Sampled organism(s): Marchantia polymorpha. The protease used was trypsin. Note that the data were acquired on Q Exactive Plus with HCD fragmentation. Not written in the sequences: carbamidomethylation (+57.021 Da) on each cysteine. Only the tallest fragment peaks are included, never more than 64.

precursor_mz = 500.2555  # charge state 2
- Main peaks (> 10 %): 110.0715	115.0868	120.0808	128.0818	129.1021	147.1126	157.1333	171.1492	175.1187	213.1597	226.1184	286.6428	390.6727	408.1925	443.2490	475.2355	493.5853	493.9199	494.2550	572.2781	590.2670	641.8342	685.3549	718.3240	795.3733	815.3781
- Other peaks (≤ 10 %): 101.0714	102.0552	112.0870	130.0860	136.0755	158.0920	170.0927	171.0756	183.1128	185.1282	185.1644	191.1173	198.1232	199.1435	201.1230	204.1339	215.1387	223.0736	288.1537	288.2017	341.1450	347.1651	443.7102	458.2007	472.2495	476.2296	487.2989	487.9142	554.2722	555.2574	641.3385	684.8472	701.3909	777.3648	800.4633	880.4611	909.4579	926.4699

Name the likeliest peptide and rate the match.
LAPQDYHR
Estimated confidence: secure, 99%
Other contenders: none found

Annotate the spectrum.
- y1, 175.1187
- y3, 475.2355
- y4, 590.2670
- y5, 718.3240
- y6, 815.3781
- y6++, 408.1925
- y7++, 443.7102
- b2, 185.1282
- y1-NH3, 158.0920
- a2, 157.1333
- PQD internal, 341.1450
- imm. Q, 101.0714
- imm. H, 110.0715
- imm. R-NH3, 112.0870
- imm. Y, 136.0755

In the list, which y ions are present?
y1, y3, y4, y5, y6 and y7.

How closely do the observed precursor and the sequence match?
That is an error of +3.1 ppm, since the calculated m/z is 500.2540.

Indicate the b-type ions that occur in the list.
b2.